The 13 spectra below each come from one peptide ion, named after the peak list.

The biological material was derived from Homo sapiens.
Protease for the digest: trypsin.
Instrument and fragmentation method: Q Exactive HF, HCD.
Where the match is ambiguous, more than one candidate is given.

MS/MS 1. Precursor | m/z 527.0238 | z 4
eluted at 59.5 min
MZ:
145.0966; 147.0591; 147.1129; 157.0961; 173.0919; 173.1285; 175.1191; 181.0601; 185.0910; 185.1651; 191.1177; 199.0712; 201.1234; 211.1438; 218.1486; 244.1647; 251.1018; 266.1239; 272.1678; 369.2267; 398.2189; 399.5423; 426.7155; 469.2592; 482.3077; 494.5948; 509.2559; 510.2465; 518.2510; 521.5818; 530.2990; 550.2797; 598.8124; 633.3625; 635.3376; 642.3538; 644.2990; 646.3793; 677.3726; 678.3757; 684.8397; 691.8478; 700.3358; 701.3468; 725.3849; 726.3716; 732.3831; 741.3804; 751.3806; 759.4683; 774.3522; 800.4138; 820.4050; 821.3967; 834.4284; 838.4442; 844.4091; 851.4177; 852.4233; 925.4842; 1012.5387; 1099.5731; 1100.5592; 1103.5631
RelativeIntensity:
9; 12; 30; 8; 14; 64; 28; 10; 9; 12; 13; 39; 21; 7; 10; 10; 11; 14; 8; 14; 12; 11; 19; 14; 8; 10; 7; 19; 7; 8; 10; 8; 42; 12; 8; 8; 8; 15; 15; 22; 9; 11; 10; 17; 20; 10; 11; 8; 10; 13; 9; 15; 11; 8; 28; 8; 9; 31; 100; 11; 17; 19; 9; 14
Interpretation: IFHAPNASAPSSSLSTFKDK
Certainty: fairly high
Competing matches: none found
Precursor error: +3.4 ppm | Taxon: Homo sapiens
Fragment assignments: 147.11 = y1+, 398.22 = b3+, 399.54 = y11+++, 469.26 = b4+, 550.28 = y10++, 598.81 = y11++, 725.38 = y6+, 751.38 = b7+, 820.41 = b8-H2O+, 821.40 = b8-NH3+, 925.48 = y8+, 1012.54 = y9+, 1099.57 = y10+

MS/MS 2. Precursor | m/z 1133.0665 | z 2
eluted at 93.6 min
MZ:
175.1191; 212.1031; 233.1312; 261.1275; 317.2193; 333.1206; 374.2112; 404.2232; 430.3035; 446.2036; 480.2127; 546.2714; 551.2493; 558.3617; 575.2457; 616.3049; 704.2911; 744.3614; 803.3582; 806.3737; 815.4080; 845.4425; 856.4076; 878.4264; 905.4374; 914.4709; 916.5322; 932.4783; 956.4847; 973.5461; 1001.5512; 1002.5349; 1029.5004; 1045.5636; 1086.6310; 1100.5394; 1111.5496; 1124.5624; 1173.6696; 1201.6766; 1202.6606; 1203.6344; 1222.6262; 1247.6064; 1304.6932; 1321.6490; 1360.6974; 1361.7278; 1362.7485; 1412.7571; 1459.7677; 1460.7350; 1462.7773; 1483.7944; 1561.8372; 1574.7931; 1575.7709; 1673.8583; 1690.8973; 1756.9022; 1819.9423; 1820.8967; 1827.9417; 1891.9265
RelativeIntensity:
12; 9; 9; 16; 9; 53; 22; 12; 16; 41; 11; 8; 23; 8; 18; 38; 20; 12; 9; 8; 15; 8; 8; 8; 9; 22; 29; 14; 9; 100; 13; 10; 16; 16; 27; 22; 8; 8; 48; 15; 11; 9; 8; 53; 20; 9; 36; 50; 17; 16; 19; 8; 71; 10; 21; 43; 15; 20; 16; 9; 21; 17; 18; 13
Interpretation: M(+15.99)LIAM(+15.99)VDVIFADVAQPDQTR
Certainty: high
Competing matches: none found
Precursor error: +0.2 ppm | Taxon: Homo sapiens
Fragment assignments: 175.12 = y1+, 233.13 = a2+, 261.13 = b2+, 374.21 = b3+, 404.22 = y3+, 616.30 = y5+, 744.36 = y6+, 806.37 = b7+, 815.41 = y7+, 905.44 = b8+, 914.47 = y8+, 1029.50 = y9+, 1100.54 = y10+, 1124.56 = precursor-NH3++, 1247.61 = y11+, 1360.70 = y12+, 1459.77 = y13+, 1574.79 = y14+, 1673.86 = y15+, 1756.90 = y16-CH4SO+, 1820.90 = y16+, 1891.93 = y17+

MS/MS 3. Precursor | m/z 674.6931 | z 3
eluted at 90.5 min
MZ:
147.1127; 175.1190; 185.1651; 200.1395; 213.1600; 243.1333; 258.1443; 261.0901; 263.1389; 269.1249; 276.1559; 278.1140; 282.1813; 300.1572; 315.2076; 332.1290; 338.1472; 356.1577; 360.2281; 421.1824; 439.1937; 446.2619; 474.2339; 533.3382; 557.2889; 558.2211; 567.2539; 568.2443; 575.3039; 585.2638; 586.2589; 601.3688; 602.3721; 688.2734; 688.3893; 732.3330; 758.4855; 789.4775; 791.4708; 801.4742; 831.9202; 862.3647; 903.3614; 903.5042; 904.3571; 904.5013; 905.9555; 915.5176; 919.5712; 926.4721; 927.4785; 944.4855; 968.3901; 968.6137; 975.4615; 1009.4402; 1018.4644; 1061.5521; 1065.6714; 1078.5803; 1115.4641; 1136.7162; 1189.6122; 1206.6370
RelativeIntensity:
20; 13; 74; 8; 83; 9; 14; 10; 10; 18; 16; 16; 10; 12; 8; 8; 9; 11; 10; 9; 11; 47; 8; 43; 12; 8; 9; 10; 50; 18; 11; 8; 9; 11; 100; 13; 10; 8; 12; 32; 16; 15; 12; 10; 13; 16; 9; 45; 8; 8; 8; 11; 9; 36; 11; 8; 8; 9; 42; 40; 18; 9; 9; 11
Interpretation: VLFPGNSTQYNILEGLEK
Certainty: high
Competing matches: none found
Precursor error: +5.2 ppm | Taxon: Homo sapiens
Fragment assignments: 147.11 = y1+, 185.17 = a2+, 213.16 = b2+, 243.13 = internal LE, 258.14 = y2-H2O+, 269.12 = internal PGN, 276.16 = y2+, 278.11 = internal YN, 300.16 = internal LEG, 356.16 = internal PGNS, 360.23 = b3+, 446.26 = y4+, 557.29 = y5-H2O+, 575.30 = y5+, 585.26 = internal PGNSTQ, 688.39 = y6+, 801.47 = y7+, 831.92 = y15++, 915.52 = y8+, 926.47 = b9-H2O+, 927.48 = b9-H2O+ iso1, 944.49 = b9+, 1061.55 = y9-NH3+, 1078.58 = y9+, 1189.61 = y10-NH3+, 1206.64 = y10+

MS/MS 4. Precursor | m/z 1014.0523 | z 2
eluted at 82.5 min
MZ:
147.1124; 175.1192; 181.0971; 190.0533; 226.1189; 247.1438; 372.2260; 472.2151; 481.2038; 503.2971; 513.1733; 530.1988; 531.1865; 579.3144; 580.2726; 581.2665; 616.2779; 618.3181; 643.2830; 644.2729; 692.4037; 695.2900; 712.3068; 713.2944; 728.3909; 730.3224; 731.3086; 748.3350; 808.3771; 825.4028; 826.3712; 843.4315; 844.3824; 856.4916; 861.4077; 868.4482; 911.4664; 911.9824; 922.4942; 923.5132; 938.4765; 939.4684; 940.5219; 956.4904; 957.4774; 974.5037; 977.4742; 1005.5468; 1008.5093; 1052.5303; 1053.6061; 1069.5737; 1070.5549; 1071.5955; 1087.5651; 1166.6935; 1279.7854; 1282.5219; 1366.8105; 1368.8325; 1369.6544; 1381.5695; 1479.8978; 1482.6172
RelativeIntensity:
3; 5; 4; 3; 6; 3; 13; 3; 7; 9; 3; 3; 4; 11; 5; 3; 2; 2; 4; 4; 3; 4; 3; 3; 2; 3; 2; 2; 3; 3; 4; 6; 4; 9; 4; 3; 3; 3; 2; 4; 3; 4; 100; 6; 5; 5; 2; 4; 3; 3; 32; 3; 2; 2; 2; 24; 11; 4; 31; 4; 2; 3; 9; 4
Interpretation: GNGTSMISLIIPPKDQISR
Certainty: high
Competing matches: none found
Precursor error: +1.0 ppm | Taxon: Homo sapiens
Fragment assignments: 175.12 = y1+, 503.30 = y4+, 530.20 = b6-H2O+, 531.19 = b6-NH3+, 618.32 = y5+, 643.28 = b7-H2O+, 644.27 = b7-NH3+, 730.32 = b8-H2O+, 731.31 = b8-NH3+, 748.34 = b8+, 844.38 = b9-NH3+, 861.41 = b9+, 940.52 = y8+, 956.49 = b10-H2O+, 957.48 = b10-NH3+, 974.50 = b10+, 1005.55 = precursor-NH3++, 1053.61 = y9+, 1069.57 = b11-H2O+, 1070.55 = b11-NH3+, 1166.69 = y10+, 1279.79 = y11+, 1366.81 = y12+, 1479.90 = y13+

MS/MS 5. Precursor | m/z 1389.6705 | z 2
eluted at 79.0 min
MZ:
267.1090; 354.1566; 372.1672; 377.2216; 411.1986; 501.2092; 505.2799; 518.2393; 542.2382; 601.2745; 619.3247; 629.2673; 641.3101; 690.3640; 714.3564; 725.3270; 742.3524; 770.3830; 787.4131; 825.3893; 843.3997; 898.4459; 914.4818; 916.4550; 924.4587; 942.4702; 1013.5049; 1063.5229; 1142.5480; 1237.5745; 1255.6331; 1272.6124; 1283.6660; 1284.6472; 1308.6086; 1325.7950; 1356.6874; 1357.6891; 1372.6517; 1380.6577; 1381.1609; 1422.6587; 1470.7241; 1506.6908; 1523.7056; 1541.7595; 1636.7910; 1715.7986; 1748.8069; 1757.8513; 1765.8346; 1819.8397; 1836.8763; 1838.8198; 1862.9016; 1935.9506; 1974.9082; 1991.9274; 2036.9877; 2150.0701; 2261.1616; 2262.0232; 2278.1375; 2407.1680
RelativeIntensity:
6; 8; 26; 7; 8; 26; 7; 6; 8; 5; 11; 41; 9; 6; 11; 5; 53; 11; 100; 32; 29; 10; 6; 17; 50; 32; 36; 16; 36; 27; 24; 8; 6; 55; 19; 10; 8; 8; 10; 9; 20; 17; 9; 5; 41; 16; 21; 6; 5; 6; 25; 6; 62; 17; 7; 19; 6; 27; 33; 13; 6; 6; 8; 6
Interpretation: AYHEQLTVAEITNAC(+71.04)FEPANQMVK
Certainty: high
Competing matches: none found
Precursor error: +4.0 ppm | Taxon: Homo sapiens
Fragment assignments: 267.11 = internal HE, 354.16 = b3-H2O+, 372.17 = b3+, 377.22 = y3+, 411.20 = internal PANQ, 501.21 = b4+, 505.28 = y4+, 542.24 = internal PANQM, 601.27 = a5+, 619.32 = y5+, 629.27 = b5+, 641.31 = internal PANQMV, 690.36 = y6+, 714.36 = a6+, 725.33 = b6-NH3+, 742.35 = b6+, 770.38 = y7-NH3+, 787.41 = y7+, 825.39 = b7-H2O+, 843.40 = b7+, 898.45 = y8-H2O+, 916.46 = y8+, 924.46 = b8-H2O+, 942.47 = b8+, 1013.50 = b9+, 1063.52 = y9+, 1142.55 = b10+, 1237.57 = y10+, 1255.63 = b11+, 1272.61 = y22++, 1308.61 = y11+, 1356.69 = b12+, 1357.69 = b12+ iso1, 1380.66 = precursor-H2O++, 1381.16 = precursor-NH3++, 1422.66 = y12+, 1470.72 = b13+, 1506.69 = y13-NH3+, 1523.71 = y13+, 1541.76 = b14+, 1636.79 = y14+, 1715.80 = b15+, 1748.81 = y15-NH3+, 1765.83 = y15+, 1819.84 = y16-NH3+, 1836.88 = y16+, 1862.90 = b16+, 1935.95 = y17+, 1974.91 = b17-NH3+, 1991.93 = b17+, 2036.99 = y18+, 2150.07 = y19+, 2278.14 = y20+, 2407.17 = y21+

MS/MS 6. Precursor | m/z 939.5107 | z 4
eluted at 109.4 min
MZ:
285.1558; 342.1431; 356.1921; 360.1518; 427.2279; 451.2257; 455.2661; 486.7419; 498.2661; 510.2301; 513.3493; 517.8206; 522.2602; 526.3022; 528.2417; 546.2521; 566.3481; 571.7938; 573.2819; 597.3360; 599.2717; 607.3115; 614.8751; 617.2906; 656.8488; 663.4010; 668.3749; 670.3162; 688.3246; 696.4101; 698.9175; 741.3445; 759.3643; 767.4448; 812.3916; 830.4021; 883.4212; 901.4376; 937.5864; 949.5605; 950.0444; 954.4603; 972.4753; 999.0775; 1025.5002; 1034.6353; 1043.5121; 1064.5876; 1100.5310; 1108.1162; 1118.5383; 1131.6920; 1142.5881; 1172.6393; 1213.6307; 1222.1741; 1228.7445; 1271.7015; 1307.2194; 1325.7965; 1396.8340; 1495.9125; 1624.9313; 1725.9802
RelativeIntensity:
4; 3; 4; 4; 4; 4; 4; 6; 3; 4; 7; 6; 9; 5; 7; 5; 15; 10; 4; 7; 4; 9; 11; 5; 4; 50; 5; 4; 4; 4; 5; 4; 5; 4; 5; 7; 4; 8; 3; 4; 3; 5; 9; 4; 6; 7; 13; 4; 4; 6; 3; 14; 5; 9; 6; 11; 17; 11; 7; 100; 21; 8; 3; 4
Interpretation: GSSGASVAAAAAAAVAVVESMVTATEVAPPPPPVEVPIRK
Certainty: high
Competing matches: none found
Precursor error: +4.3 ppm | Taxon: Homo sapiens
Fragment assignments: 285.16 = internal AAAA, 342.14 = b5-H2O+, 360.15 = b5+, 513.35 = y4+, 517.82 = y9++, 528.24 = b7-H2O+, 546.25 = b7+, 566.35 = y10++, 614.88 = y11++, 617.29 = b8+, 663.40 = y12++, 670.32 = b9-H2O+, 688.32 = b9+, 698.92 = y13++, 759.36 = b10+, 812.39 = b11-H2O+, 830.40 = b11+, 883.42 = b12-H2O+, 901.44 = b12+, 937.59 = y8+, 954.46 = b13-H2O+, 972.48 = b13+, 999.08 = y19++, 1025.50 = b14-H2O+, 1034.64 = y9+, 1043.51 = b14+, 1064.59 = y20++, 1108.12 = y21++, 1131.69 = y10+, 1142.59 = b15+, 1172.64 = y22++, 1213.63 = b16+, 1222.17 = y23++, 1228.74 = y11+, 1271.70 = y24++, 1307.22 = y25++, 1325.80 = y12+, 1396.83 = y13+, 1495.91 = y14+, 1624.93 = y15+, 1725.98 = y16+

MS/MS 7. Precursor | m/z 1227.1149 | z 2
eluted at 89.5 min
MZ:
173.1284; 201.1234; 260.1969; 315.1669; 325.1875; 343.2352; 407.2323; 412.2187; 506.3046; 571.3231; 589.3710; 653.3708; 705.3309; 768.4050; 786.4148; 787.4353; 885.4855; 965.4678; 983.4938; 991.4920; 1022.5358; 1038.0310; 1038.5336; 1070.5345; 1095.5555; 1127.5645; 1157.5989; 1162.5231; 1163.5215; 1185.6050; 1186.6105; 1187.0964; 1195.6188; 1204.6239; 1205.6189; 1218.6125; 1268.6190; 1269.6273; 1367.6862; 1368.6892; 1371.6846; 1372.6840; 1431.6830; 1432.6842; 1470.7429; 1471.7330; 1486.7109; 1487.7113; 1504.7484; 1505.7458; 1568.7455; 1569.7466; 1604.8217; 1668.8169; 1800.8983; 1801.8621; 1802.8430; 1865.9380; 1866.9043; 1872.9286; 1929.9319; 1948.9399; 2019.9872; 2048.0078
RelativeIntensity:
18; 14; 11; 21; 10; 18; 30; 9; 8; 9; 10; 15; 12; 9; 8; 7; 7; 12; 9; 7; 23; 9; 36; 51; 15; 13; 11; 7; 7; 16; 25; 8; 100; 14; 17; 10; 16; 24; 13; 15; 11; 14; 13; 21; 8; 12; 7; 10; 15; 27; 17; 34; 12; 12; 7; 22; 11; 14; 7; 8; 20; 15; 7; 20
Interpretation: SINPLGGFVHYGEVTNDFVM(+15.99)LK
Certainty: high
Competing matches: none found
Precursor error: +2.3 ppm | Taxon: Homo sapiens
Fragment assignments: 173.13 = a2+, 201.12 = b2+, 260.20 = y2+, 315.17 = b3+, 325.19 = internal INP, 343.24 = y3-CH4SO+, 407.23 = y3+, 412.22 = b4+, 506.30 = y4+, 571.32 = internal PLGGFV, 589.37 = y5-CH4SO+, 653.37 = y5+, 768.41 = y6+, 786.41 = b8+, 885.49 = b9+, 965.47 = y8-H2O+, 983.49 = y8+, 1022.54 = b10+, 1185.61 = b11+, 1204.62 = y11-CH4SO+, 1205.62 = y11-CH4SO+ iso1, 1218.61 = precursor-NH3++, 1268.62 = y11+, 1269.63 = y11+ iso1, 1367.69 = y12-CH4SO+, 1368.69 = y12-CH4SO+ iso1, 1431.68 = y12+, 1432.68 = y12+ iso1, 1470.74 = b14+, 1504.75 = y13-CH4SO+, 1505.75 = y13-CH4SO+ iso1, 1568.75 = y13+, 1668.82 = b16-NH3+, 1929.93 = b18-H2O+

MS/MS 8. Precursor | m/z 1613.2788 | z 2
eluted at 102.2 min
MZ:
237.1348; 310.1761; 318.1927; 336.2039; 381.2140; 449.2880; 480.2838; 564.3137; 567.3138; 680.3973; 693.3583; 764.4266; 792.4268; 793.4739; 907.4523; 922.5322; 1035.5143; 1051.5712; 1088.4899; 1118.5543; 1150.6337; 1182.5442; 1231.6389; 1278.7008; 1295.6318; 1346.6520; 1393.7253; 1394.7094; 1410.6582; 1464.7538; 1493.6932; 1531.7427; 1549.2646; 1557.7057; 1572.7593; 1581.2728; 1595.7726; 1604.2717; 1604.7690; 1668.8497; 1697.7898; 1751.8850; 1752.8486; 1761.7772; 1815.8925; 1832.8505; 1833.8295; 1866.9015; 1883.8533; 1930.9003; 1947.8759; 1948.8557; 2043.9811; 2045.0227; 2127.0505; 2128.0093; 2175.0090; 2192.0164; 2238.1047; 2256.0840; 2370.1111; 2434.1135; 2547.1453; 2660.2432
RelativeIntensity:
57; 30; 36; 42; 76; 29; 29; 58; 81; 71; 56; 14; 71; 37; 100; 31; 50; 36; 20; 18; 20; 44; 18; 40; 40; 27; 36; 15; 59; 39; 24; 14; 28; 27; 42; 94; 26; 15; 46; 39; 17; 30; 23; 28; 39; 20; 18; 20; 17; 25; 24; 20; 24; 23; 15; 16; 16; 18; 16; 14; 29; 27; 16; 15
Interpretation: HVVLDEVDQM(+15.99)LDM(+15.99)GFADQVEEILSVAYK
Certainty: high
Competing matches: none found
Precursor error: +5.4 ppm | Taxon: Homo sapiens
Fragment assignments: 237.13 = b2+, 310.18 = y2+, 318.19 = b3-H2O+, 336.20 = b3+, 381.21 = y3+, 449.29 = b4+, 480.28 = y4+, 564.31 = b5+, 567.31 = y5+, 680.40 = y6+, 693.36 = b6+, 764.43 = a7+, 792.43 = b7+, 793.47 = y7+, 907.45 = b8+, 922.53 = y8+, 1035.51 = b9+, 1051.57 = y9+, 1118.55 = b10-CH4SO+, 1150.63 = y10+, 1182.54 = b10+, 1231.64 = b11-CH4SO+, 1278.70 = y11+, 1295.63 = b11+, 1346.65 = b12-CH4SO+, 1393.73 = y12+, 1410.66 = b12+, 1464.75 = y13+, 1493.69 = b13-CH4SO+, 1557.71 = b13+, 1581.27 = precursor-CH4SO++, 1604.27 = precursor-H2O++, 1604.77 = precursor-NH3++, 1668.85 = y15+, 1697.79 = b15-CH4SO+, 1751.89 = y16-CH4SO+, 1761.78 = b15+, 1815.89 = y16+, 1883.85 = b17-CH4SO+, 1930.90 = y17+, 1947.88 = b17+, 2043.98 = y18+, 2370.11 = y21-CH4SO+, 2434.11 = y21+

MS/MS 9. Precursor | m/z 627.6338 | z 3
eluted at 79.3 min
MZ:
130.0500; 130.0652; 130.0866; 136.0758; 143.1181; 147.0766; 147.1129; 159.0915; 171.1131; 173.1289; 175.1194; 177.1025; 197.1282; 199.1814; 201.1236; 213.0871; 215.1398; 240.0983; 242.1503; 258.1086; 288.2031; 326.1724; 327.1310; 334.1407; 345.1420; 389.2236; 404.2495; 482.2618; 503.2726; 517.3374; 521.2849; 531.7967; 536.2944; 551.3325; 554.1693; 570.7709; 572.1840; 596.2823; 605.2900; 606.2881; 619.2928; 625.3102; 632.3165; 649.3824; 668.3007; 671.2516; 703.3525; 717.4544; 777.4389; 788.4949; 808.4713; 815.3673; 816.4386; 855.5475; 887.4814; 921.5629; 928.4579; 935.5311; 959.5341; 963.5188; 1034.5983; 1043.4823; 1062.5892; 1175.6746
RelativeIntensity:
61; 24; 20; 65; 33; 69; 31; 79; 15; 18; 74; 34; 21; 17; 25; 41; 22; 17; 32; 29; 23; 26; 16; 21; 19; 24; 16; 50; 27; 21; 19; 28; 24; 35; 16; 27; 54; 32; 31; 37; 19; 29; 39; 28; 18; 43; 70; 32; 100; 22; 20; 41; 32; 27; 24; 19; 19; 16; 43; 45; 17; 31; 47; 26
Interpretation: AVC(+71.04)M(+15.99)LSNTTAVAEAWAR
Certainty: fairly high
Competing matches: none found
Precursor error: -6.6 ppm | Taxon: Homo sapiens
Fragment assignments: 143.12 = a2+, 159.09 = immonium W, 171.11 = b2+, 175.12 = y1+, 503.27 = y4+, 632.32 = y5+, 703.35 = y6+

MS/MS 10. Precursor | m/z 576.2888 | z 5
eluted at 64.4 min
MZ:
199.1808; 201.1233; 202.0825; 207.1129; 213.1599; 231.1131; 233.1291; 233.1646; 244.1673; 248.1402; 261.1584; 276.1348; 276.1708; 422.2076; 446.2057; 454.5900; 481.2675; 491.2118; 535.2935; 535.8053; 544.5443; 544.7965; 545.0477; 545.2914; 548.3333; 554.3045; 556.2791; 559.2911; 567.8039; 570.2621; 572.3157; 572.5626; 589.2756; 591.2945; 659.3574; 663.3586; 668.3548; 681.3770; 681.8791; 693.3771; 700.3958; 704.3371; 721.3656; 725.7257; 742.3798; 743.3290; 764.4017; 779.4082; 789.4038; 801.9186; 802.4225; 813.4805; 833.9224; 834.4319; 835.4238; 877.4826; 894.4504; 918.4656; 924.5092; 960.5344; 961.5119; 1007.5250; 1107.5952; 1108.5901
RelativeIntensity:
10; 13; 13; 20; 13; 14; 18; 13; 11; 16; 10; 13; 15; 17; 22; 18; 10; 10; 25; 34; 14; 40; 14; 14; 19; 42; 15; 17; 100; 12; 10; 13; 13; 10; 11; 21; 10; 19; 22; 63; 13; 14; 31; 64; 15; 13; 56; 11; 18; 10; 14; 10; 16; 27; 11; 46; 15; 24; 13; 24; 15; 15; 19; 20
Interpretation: FKPAYNPYTEPSM(+15.99)EVFSYHQGLKK
Certainty: fairly high
Competing matches: none found
Precursor error: +8.1 ppm | Taxon: Homo sapiens
Fragment assignments: 276.17 = b2+, 545.29 = y9-H2O++, 554.30 = y9++, 556.28 = y14+++, 659.36 = y11-H2O++, 668.35 = y11++, 693.38 = a6+, 704.34 = b6-NH3+, 721.37 = b6+, 801.92 = y14-CH4SO++, 802.42 = y14-CH4SO++ iso1, 833.92 = y14++, 960.53 = y8+, 1107.60 = y9+, 1108.59 = y9+ iso1

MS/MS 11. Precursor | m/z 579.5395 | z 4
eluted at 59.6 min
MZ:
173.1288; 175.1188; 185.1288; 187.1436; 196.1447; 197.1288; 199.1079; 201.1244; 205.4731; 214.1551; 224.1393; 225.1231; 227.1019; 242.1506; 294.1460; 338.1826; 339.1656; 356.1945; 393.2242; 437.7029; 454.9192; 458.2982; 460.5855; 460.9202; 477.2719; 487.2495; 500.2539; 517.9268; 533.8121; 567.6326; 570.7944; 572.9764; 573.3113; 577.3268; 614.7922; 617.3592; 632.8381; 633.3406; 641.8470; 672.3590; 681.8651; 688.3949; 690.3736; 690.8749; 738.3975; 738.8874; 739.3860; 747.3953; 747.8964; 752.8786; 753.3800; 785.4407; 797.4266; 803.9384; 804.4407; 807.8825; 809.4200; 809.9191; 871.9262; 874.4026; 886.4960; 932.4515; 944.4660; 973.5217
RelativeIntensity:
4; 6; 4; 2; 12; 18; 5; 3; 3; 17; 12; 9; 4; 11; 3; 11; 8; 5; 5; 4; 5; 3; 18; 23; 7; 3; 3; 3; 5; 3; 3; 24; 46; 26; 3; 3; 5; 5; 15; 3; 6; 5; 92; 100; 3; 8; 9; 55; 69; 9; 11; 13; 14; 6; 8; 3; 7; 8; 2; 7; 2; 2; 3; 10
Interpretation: GDSLSLKGETVNDC(+71.04)HAEIISR
Certainty: fairly high
Competing matches: none found
Precursor error: +2.8 ppm | Taxon: Homo sapiens
Fragment assignments: 175.12 = y1+, 500.25 = y8++, 614.79 = y10++, 617.36 = y5+, 688.39 = y6+, 753.38 = y20+++, 807.88 = y14++, 871.93 = y15++

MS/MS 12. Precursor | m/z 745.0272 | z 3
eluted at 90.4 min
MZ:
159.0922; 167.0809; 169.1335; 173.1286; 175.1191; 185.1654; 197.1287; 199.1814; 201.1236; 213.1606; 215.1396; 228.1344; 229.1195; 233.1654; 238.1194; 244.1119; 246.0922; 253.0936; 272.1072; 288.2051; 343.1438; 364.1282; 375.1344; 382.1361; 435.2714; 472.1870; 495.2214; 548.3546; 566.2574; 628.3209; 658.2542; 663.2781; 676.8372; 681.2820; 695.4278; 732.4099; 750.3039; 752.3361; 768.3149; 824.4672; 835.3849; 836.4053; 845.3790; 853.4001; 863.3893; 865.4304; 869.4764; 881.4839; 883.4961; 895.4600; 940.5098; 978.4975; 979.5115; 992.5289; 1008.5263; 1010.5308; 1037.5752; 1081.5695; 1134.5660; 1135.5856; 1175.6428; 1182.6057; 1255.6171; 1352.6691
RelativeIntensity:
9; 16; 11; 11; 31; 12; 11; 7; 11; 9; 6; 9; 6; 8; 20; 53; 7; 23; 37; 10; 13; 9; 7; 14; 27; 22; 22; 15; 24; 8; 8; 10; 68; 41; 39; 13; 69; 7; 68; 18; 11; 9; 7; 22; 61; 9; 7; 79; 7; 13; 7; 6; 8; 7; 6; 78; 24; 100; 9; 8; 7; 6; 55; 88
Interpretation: HDELADSLPC(+71.04)AEGEFIFLR
Certainty: high
Competing matches: none found
Precursor error: +3.4 ppm | Taxon: Homo sapiens
Fragment assignments: 173.13 = internal SL-CO, 175.12 = y1+, 201.12 = internal SL, 244.11 = internal PC(+71.04)-CO, 246.09 = internal C(+71.04)A, 253.09 = b2+, 272.11 = internal PC(+71.04), 288.21 = y2+, 343.14 = internal PC(+71.04)A, 364.13 = b3-H2O+, 375.13 = internal C(+71.04)AE, 382.14 = b3+, 435.27 = y3+, 472.19 = internal PC(+71.04)AE, 495.22 = b4+, 548.35 = y4+, 566.26 = b5+, 658.25 = internal PC(+71.04)AEGE, 663.28 = b6-H2O+, 676.84 = y11++, 681.28 = b6+, 695.43 = y5+, 750.30 = b7-H2O+, 768.31 = b7+, 824.47 = y6+, 863.39 = b8-H2O+, 881.48 = y7+, 992.53 = y8-H2O+, 1010.53 = y8+, 1081.57 = y9+, 1255.62 = y10+, 1352.67 = y11+

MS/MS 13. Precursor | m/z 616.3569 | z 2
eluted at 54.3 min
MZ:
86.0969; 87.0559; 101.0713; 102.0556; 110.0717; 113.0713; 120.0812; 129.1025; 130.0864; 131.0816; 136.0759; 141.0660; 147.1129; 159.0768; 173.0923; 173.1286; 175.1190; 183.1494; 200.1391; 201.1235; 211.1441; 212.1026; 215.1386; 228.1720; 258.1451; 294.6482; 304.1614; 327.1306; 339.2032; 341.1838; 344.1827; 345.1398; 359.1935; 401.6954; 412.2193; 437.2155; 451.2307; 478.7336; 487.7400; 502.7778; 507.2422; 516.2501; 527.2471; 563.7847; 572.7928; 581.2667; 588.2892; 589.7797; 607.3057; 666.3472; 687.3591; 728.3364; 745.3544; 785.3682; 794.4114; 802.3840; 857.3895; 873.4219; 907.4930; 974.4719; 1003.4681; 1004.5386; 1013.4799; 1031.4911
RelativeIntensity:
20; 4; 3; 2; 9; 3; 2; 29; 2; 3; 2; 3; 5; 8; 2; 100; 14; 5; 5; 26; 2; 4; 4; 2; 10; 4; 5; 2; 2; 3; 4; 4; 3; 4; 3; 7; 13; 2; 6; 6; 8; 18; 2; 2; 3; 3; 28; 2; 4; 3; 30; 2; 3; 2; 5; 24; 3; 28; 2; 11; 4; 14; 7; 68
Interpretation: KVPLQYNELK
Certainty: fairly high
Competing matches: none found
Precursor error: +1.6 ppm | Taxon: Homo sapiens
Fragment assignments: 86.10 = immonium L/I, 87.06 = immonium N, 101.07 = immonium Q, 102.06 = immonium E, 129.10 = y1-H2O+, 130.09 = y1-NH3+, 136.08 = immonium Y, 147.11 = y1+, 211.14 = b2-NH3+, 228.17 = b2+, 502.78 = y8++, 666.35 = y5+, 794.41 = y6+, 907.49 = y7+, 1004.54 = y8+